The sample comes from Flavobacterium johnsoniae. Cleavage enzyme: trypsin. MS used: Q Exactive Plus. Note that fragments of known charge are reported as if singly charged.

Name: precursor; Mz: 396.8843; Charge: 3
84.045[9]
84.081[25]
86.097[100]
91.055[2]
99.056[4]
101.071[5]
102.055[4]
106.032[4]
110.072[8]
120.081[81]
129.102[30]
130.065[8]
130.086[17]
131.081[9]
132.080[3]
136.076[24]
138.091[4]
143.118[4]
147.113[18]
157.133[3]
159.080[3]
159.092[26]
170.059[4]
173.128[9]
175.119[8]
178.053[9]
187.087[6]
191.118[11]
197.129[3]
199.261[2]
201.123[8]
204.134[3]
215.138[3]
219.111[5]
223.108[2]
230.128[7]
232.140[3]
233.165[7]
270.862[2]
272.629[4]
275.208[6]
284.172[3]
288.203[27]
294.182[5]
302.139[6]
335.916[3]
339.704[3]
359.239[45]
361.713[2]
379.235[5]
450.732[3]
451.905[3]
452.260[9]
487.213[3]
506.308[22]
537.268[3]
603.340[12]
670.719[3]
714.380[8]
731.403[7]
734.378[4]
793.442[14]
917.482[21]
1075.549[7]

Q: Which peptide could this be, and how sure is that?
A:
* LSAWQNDVKK (99%)

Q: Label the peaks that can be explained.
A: 147.113 y1, 275.208 y2, 603.340 y5, 731.403 y6, 917.482 y7, 1075.549 y9, 201.123 b2, 129.102 y1-H2O, 130.086 y1-NH3, 714.380 y6-NH3, 450.732 y7-NH3^2, 173.128 a2, 84.045 Q-NH3 immonium, 84.081 K-NH3 immonium, 86.097 L/I immonium, 101.071 Q immonium, 159.092 W immonium

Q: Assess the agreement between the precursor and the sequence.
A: The m/z should be 396.8839 in theory, so the error is +1.0 ppm.

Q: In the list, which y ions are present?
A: y1, y2, y5, y6, y7 and y9.

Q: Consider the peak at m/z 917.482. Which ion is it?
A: The ion at m/z 917.482 is y7, corresponding to the last 7 residues (WQNDVKK), charge 1+.